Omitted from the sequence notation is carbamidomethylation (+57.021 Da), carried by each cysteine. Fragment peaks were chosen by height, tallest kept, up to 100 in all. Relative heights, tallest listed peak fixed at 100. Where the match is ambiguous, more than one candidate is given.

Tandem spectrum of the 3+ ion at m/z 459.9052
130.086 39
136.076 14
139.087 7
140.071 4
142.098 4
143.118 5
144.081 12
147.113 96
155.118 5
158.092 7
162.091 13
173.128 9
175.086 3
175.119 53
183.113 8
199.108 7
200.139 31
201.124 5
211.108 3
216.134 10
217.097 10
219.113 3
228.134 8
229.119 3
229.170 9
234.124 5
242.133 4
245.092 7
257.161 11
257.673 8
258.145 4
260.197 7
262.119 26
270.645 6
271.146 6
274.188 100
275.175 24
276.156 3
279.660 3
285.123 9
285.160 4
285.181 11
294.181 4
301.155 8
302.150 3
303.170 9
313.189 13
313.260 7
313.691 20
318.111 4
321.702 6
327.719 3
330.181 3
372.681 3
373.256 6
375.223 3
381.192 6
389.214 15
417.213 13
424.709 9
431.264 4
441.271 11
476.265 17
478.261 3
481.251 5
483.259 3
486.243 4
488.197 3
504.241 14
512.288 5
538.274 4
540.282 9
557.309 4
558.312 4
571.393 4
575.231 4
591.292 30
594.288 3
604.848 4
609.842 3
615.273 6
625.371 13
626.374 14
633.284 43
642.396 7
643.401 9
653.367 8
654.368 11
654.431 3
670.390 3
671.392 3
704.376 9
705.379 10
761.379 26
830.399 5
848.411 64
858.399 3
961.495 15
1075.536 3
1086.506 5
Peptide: (ac)-LFNLSKEDDVR, very strong
Modifications: acetylation on the N-terminus; Elemental formula: C60H96N16O21; Intensity explained: 40%; Bond coverage: 9 of 10; Protein match: Small ribosomal subunit protein eS6 (RPS6, P62753); Protein positions: 144-154; Precursor neutral mass: 1376.694 Da; Order not shown by the fragments: L1-F2
Identified fragments:
- y1+, 175.119
- y2+, 274.188
- y3+, 389.214
- y4+, 504.241
- y5+, 633.284
- y6+, 761.379
- y6++, 381.192
- y7+, 848.411
- y7++, 424.709
- y8+, 961.495
- y8++, 481.251
- y9+, 1075.536
- y9++, 538.274
- b2+, 303.170
- b3+, 417.213
- y1-NH3+, 158.092
- y2-NH3+, 257.161
- y5-H2O+, 615.273
- y6-NH3++, 372.681
- y7-H2O+, 830.399
- b2-H2O+, 285.160
- b4-H2O+, 512.288
- b8-H2O++, 486.243
- b9-H2O+, 1086.506
- a2+, 275.175
- int(KEDD), 488.197

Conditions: Sample: Homo sapiens. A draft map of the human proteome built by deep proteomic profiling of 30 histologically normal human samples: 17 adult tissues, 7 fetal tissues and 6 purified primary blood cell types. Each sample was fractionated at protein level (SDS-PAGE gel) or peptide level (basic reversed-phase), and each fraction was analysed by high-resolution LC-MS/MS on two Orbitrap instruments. Conditions of this sample: clinical group: histologically normal; time: fetal; material: heart; extract: SDS-PAGE gel protein fractionation; method: gel fractionation, LTQ Orbitrap Velos; fraction: 19. Digested with trypsin. Frag. method: HCD.